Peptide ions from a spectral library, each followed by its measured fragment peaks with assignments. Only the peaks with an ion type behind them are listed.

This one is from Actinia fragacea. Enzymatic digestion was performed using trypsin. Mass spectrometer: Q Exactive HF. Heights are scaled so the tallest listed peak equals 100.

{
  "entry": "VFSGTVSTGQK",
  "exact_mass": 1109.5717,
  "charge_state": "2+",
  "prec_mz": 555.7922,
  "mz_array": [101.071, 120.080, 129.102, 130.086, 147.112, 219.148, 247.143, 332.191, 433.238, 520.269, 619.339, 777.407, 864.437, 1011.507],
  "intensity_array": [13.9, 100.0, 77.1, 16.9, 32.1, 73.6, 21.7, 14.0, 16.2, 27.2, 11.1, 18.3, 67.8, 11.6],
  "ion": ["Imm-Q", "Imm-F", "y1-H2O", "y1-NH3", "y1", "a2", "b2", "y3", "y4", "y5", "y6", "y8", "y9", "y10"]
}
Match confidence: very strong, 99%

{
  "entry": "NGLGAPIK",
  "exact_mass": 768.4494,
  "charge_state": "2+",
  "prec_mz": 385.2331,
  "mz_array": [129.065, 129.102, 130.086, 144.076, 147.112, 172.071, 183.148, 211.143, 226.117, 260.195, 268.127, 285.154, 339.201, 357.247, 428.284, 485.305, 598.388, 655.410],
  "intensity_array": [7.2, 31.1, 18.6, 17.0, 39.4, 40.0, 22.6, 13.7, 24.3, 6.4, 8.5, 11.7, 4.7, 70.4, 8.9, 100.0, 17.1, 22.7],
  "ion": ["int GA", "y1-H2O", "y1-NH3", "a2", "y1", "b2", "int PI-CO", "int PI", "int GAP", "y2", "b3-NH3", "b3", "int LGAP", "y3", "y4", "y5", "y6", "y7"]
}
Match confidence: very strong, 99%